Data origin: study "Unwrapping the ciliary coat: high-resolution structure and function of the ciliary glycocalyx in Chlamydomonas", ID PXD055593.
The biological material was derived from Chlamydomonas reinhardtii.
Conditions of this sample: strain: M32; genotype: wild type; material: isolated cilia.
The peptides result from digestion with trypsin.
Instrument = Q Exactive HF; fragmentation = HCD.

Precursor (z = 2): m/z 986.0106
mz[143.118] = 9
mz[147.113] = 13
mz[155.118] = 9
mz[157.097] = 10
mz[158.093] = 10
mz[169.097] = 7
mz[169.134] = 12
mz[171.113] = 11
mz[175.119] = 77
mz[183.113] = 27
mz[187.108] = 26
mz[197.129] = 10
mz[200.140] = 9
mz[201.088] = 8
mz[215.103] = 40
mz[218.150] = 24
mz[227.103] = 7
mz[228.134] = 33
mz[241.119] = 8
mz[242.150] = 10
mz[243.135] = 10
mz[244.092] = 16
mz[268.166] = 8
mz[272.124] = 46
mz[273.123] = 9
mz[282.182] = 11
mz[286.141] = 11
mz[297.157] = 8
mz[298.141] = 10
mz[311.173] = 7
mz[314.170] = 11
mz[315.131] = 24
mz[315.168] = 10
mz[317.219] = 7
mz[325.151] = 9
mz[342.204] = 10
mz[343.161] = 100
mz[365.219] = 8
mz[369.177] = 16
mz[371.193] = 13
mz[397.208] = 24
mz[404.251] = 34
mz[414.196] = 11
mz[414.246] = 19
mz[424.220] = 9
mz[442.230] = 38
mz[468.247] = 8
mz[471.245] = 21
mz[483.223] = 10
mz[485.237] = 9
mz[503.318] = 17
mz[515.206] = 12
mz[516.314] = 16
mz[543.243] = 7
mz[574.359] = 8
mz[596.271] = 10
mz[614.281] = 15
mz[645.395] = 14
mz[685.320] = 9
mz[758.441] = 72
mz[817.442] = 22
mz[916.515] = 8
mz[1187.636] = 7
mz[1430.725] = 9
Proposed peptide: GAVDVVGDAAEAVGDAAVSVAK
Match probability: 0.99
Modifications: none; Precursor error: +5.6 ppm; Matched intensity: 45%; Precursor neutral mass: 1970.007 Da
Peak identities: 147.113 [y1+], 200.140 [a3+], 218.150 [y2+], 228.134 [b3+], 242.150 [int. AAV], 244.092 [int. GDA], 272.124 [int. VGD], 286.141 [int. AVD], 314.170 [int. VDV], 315.131 [int. GDAA], 315.168 [a4+], 317.219 [y3+], 325.151 [b4-H2O+], 343.161 [b4+], 371.193 [int. DVVG], 404.251 [y4+], 424.220 [b5-H2O+], 442.230 [b5+], 503.318 [y5+], 574.359 [y6+], 645.395 [y7+], 817.442 [y9+], 916.515 [y10+], 1187.636 [y13+], 1430.725 [y16+]